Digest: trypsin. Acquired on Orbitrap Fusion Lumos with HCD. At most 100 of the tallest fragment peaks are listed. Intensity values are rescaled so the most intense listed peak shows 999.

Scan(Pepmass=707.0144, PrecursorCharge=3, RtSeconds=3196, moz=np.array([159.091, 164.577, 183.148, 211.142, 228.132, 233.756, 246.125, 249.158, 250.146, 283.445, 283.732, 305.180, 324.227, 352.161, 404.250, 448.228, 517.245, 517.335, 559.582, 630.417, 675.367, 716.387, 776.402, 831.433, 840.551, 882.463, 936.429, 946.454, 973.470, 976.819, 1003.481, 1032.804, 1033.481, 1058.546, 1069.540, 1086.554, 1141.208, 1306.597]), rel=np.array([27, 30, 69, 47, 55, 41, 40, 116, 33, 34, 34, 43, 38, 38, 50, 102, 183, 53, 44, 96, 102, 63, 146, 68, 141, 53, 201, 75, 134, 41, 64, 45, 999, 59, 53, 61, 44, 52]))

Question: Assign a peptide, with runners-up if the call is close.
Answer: INTDKLQC(cam)LPC(cam)TQVWSR
Assignment confidence: confident, 99%

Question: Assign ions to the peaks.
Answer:
| m/z | ion |
|---|---|
| 448.228 | y3 +WSR |
| 776.402 | y6 +TQV |
| 936.429 | y7 +C(cam) |
| 1033.481 | y8 +P |
| 517.245 | y8++ |
| 1306.597 | y10 +C(cam)L |
| 946.454 | y15++ |
| 1003.481 | y16++ +N |
| 228.132 | b2 +IN |
| 973.470 | b8 |
| 1086.554 | b9 +L |
| 183.148 | int(LP-CO) |
| 211.142 | int(LP) |
| 159.091 | W immonium |

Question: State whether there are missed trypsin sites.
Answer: 1, after K5.

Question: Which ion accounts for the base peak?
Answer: For m/z 1033.481, the assignment is y8: the last 8 residues (PCTQVWSR), charge 1+.